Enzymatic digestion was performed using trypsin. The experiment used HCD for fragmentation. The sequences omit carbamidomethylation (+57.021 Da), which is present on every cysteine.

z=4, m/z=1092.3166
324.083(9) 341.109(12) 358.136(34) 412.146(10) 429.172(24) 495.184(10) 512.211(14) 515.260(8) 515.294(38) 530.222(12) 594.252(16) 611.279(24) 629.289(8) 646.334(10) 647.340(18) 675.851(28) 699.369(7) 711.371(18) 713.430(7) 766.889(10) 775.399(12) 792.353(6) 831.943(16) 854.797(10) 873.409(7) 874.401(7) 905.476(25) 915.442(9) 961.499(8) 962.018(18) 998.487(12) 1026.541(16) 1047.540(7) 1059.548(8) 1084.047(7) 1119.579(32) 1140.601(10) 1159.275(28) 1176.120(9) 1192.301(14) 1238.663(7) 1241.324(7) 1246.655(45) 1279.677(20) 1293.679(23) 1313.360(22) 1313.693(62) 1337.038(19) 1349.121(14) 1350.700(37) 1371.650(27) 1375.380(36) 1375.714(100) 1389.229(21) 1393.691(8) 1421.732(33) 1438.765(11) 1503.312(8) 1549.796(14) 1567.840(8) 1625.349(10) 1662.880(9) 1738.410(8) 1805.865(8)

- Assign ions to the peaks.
  y4 515.294, y5 +M 646.334, y8 +NTH 998.487, y11 +PVV 1293.679, y11(2+) 647.340, y12 +G 1350.700, y12(2+) 675.851, y13 +A 1421.732, y13(2+) 711.371, y14 +Q 1549.796, y14(2+) 775.399, y15 +L 1662.880, y15(2+) 831.943, y16(2+) +F 905.476, y17(2+) +L 962.018, y18(2+) +E 1026.541, y19(2+) +W 1119.579, y20(2+) +L 1176.120, y24(2+) 1389.229, y25(2+) +V 1438.765, y31(2+) 1738.410, y31(3+) 1159.275, y32(3+) +V 1192.301, y33(3+) +Y 1246.655, y34(3+) +V 1279.677, y35(3+) +T 1313.360, y36(3+) +A 1337.038, y37(3+) +D 1375.380, b3 +NQD 358.136, b4 +A 429.172, b5 +T 530.222, b6 +V 629.289, b7 +Y 792.353, b17 1805.865, y14-NH3(2+) 766.889, b3-NH3 341.109, b4-NH3 412.146, b5-H2O 512.211, b6-H2O 611.279, b8-H2O 873.409, b8-NH3 874.401, y35(3+)+i 1313.693, y37(3+)+i 1375.714

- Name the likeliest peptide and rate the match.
  NQDATVYVGGLDEKVSEPLLWELFLQAGPVVNTHMPKDR (prob. 99%)

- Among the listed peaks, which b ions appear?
  b3, b4, b5, b6, b7 and b17.

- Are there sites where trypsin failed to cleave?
  Yes, 2: after K14 and K37.

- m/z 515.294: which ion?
  What appears at m/z 515.294 is y4, namely the last 4 residues (PKDR), charge 1+.